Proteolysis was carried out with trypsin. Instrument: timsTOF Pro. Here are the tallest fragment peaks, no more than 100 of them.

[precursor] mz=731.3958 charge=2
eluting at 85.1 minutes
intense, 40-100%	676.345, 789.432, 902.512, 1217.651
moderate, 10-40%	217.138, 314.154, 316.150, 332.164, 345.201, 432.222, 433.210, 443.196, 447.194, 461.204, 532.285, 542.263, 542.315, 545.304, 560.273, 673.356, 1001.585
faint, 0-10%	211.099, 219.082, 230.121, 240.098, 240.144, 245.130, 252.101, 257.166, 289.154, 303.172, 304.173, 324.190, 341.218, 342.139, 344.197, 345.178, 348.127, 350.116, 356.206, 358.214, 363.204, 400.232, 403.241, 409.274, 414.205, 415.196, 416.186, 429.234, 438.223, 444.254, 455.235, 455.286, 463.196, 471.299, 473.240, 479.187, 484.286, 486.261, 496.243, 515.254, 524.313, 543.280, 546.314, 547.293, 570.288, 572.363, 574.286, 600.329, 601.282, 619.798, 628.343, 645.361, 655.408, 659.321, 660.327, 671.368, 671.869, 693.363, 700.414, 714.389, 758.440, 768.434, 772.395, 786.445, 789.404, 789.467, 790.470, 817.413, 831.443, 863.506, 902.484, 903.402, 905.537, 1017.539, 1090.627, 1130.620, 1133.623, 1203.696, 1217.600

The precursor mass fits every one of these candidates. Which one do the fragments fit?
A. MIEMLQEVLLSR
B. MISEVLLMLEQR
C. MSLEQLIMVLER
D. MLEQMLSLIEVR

MISEVLLMLEQR, candidate B. How many b and y ions does each candidate match? 2 for A, 15 for B, 5 for C and 2 for D.

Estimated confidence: 0.99
Annotated peaks:
m/z 217.138: a2
m/z 245.130: b2
m/z 303.172: y2
m/z 304.173: a3
m/z 314.154: b3-18
m/z 316.150: int SEV
m/z 332.164: b3
m/z 358.214: int LLM
m/z 414.205: y3-18
m/z 415.196: y3-17
m/z 429.234: int ISEV
m/z 432.222: y3
m/z 433.210: a4
m/z 443.196: b4-18
m/z 455.286: int EVLL
m/z 461.204: b4
m/z 471.299: int LLML
m/z 542.263: b5-18
m/z 545.304: y4
m/z 560.273: b5
m/z 600.329: y10-18^2+
m/z 645.361: a6
m/z 659.321: y5-17
m/z 673.356: b6
m/z 676.345: y5
m/z 768.434: b7-18
m/z 772.395: y6-17
m/z 786.445: b7
m/z 789.432: y6
m/z 902.512: y7
m/z 1001.585: y8
m/z 1130.620: y9
m/z 1217.651: y10